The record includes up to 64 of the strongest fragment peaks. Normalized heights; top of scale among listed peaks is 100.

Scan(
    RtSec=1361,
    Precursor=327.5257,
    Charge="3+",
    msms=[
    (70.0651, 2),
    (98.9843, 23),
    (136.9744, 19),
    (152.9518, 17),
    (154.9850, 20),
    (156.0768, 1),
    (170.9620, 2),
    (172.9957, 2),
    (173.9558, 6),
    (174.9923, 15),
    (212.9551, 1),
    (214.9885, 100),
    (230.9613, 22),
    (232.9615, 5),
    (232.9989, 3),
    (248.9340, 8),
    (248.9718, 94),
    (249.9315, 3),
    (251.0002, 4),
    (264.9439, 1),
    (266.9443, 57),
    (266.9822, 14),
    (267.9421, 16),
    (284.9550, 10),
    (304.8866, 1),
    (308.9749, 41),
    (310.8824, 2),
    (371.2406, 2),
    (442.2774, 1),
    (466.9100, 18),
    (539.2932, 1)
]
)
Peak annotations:
imm. P	70.0651
y_1	156.0768
b_3	371.2406
b_4	442.2774
y_5	539.2932
Best candidate: RTIAPGKTH
Confidence in the match: strong, 90%
Modified residues: none | Cleavages seen: 3 of 8 | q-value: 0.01 | Protein match: Serine/threonine-protein kinase Nek9 (NEK9, Q8TD19) | Location: 600-608 | Taxon: Homo sapiens | Measured neutral mass: 979.555 Da | Stretches of unproven order: R1-I3, P5-T8

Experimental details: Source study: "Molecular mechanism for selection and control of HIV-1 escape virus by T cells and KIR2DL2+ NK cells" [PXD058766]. Species listed for the study: Homo sapiens and Human immunodeficiency virus 1. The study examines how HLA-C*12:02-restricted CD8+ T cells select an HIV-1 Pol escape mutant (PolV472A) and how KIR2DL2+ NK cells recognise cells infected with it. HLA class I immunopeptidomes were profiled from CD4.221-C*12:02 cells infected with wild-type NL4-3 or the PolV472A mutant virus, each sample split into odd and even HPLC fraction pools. Sample details: strain: CD4.221-C*12:02; material: B lymphoblastoid cells; treatment: HIV-1 NL4-3 PolV472A infection; genotype: virus Pol V472A mutant; time: 3 days post infection; extract: HLA class I peptides (W6/32 immunoprecipitation); fraction: odd fraction pool. Was there a digestion step? No, the peptides were measured without protease treatment. Data acquired on Q Exactive HF.